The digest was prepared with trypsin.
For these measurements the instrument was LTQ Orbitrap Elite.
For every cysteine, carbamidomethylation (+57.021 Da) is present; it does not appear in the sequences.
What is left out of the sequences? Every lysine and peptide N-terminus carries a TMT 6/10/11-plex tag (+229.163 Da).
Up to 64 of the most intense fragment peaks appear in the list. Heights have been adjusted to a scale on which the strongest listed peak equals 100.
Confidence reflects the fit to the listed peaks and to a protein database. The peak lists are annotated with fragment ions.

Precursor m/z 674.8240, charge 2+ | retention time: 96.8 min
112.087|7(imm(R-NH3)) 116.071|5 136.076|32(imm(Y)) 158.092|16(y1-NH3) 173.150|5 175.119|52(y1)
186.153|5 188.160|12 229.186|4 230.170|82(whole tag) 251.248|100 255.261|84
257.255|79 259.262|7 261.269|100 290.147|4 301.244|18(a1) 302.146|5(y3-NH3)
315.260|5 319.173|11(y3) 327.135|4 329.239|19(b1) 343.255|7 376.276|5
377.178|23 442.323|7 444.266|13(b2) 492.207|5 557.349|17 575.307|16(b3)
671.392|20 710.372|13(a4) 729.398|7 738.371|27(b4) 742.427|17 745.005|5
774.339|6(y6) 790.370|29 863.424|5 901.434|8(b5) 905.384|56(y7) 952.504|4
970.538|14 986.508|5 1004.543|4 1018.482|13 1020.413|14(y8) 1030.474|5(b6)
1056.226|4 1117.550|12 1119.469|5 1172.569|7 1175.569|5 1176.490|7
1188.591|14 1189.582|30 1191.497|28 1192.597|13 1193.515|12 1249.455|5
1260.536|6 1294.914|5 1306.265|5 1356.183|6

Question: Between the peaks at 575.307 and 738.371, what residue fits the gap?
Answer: They sit 163.064 apart, and that matches tyrosine (Y) (residue mass 163.063).

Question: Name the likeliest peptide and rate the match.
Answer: VDMYYEGSR
Reliability: firm
Not ruled out: none close